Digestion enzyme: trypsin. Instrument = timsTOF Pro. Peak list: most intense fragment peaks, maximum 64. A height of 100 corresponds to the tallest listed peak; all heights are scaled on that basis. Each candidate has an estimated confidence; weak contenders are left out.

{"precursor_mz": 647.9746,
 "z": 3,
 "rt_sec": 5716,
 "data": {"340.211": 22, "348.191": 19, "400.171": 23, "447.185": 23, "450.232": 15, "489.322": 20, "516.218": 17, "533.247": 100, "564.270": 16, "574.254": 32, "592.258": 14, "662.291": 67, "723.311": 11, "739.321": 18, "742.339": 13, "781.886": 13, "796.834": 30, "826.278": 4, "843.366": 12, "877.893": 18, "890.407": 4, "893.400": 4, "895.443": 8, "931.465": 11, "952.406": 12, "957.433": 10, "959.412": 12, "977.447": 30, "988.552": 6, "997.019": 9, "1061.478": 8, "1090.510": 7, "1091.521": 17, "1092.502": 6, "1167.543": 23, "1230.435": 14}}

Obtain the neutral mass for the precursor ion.
The value is 1940.902 Da, the product of (m/z − 1.00728) and 3.

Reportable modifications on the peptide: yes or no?
Reportable modification: yes; carbamidomethylation on C14.

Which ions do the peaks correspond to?
533.247 is y4+, 662.291 is y5+, 574.254 is b5-H2O+, 977.447 is y8+, 1167.543 is b10+, 348.191 is int. TFV, 739.321 is b6+, 516.218 is y4-NH3+, 592.258 is b5+, 959.412 is y8-H2O+, 1090.510 is y9+, 890.407 is y7+

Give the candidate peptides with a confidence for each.
EDTFVFILSDLEPC[Carbamidomethyl]TR, probability 99%